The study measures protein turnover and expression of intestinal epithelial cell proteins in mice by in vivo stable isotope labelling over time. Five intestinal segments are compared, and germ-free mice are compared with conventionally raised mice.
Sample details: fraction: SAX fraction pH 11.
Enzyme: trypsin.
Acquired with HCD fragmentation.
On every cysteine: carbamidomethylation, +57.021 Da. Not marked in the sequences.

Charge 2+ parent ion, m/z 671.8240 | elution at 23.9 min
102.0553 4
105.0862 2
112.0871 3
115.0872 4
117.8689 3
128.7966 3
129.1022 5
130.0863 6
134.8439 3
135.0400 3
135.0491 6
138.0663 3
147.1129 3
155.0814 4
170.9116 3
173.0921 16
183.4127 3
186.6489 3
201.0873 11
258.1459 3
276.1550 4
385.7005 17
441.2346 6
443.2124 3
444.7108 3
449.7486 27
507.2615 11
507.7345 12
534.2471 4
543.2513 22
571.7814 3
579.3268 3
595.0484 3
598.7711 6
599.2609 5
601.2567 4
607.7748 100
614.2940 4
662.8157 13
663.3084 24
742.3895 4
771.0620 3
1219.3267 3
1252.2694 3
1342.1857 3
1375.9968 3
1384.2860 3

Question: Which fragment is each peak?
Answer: 102.0553 is immonium E, 112.0871 is immonium R-NH3, 129.1022 is y1-H2O, 130.0863 is y1-NH3, 147.1129 is y1, 173.0921 is a2, 201.0873 is b2, 258.1459 is y2-H2O, 276.1550 is y2, 441.2346 is y6-NH3++, 449.7486 is y6++, 507.2615 is y7++, 534.2471 is b8++, 571.7814 is y8++, 579.3268 is y4, 598.7711 is b9++, 601.2567 is b5, 662.8157 is precursor-H2O++, 663.3084 is precursor-NH3++, 742.3895 is y5

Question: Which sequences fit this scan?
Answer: AEEDRYFREK - 0.99

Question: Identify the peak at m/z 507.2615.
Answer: m/z 507.2615 = y7++; the last 7 residues (DRYFREK), charge 2+.

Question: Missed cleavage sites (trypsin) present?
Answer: 2, namely after R5 and R8.

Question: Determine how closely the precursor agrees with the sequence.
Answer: Taking 671.8229 as the calculated m/z, the error equals +1.6 ppm.